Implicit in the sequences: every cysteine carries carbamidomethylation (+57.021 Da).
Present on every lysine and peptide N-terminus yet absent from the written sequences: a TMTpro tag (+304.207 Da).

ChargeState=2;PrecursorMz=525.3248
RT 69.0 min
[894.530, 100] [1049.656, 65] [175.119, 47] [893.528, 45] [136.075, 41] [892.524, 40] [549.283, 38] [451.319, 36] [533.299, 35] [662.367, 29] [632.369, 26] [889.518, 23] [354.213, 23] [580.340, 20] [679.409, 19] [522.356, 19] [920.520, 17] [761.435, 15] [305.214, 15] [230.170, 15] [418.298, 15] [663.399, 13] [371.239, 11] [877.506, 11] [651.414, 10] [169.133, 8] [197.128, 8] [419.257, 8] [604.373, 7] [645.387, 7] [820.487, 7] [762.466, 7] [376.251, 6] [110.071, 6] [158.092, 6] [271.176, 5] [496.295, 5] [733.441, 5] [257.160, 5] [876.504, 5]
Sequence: AFGVPVR - 0.95
Modifications: only the fixed ones; Error: -0.3 ppm; Matched intensity: 20%; Bond coverage: 4 of 6; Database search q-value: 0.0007; Source protein: Cyclin-dependent kinase 2 (Cdk2, P97377); Protein positions: 151-157; Stretches of unproven order: F2-G3, P5-V6
Explained peaks: 158.09 [y(1)-NH3+]; 175.12 [y(1)+]; 257.16 [y(2)-NH3+]; 305.21 [whole tag]; 354.21 [y(3)-NH3+]; 371.24 [y(3)+]; 376.25 [b(1)+]; 580.34 [b(3)+]; 651.41 [a(4)+]; 679.41 [b(4)+]

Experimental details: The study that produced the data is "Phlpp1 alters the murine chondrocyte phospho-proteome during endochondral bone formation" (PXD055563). The origin of the sample is Mus musculus. Conditions of this sample: material: chondrocytes; extract: total protein (unenriched); fraction: 12. enzyme=trypsin. Instrument = Orbitrap Fusion Lumos.